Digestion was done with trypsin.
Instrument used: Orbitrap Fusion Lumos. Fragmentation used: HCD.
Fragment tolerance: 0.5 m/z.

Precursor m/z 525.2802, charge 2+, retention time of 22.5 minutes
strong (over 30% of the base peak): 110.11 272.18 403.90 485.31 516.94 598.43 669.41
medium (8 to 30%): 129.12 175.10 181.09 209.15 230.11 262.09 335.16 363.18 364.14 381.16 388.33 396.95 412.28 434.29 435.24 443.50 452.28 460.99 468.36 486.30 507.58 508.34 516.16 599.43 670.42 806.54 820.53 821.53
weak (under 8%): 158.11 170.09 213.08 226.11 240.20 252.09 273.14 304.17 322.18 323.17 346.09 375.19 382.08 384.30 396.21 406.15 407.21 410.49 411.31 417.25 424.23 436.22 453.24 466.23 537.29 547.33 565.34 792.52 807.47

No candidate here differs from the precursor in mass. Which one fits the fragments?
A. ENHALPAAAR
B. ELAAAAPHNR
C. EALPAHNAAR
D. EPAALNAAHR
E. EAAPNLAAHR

Choice A (ENHALPAAAR). In terms of matched b and y ions, the counts are 12 for A, 5 for B, 3 for C, 3 for D and 3 for E.

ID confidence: 99%
Assigned peaks: Imm-H = 110.11, y1-NH3 = 158.11, y1 = 175.10, b2-H2O = 226.11, y7^2 = 335.16, b3-H2O = 363.18, b3 = 381.16, b3 13C = 382.08, y4 = 388.33, y8^2 = 403.90, a4 = 424.23, b4-H2O = 434.29, b4 = 452.28, b4 13C = 453.24, y9^2 = 460.99, y5 = 485.31, y5 13C = 486.30, precursor-H2O^2 = 516.16, a5 = 537.29, b5-H2O = 547.33, b5 = 565.34, y6 = 598.43, y6 13C = 599.43, y7 = 669.41, y7 13C = 670.42, y8 = 806.54, y8 13C = 807.47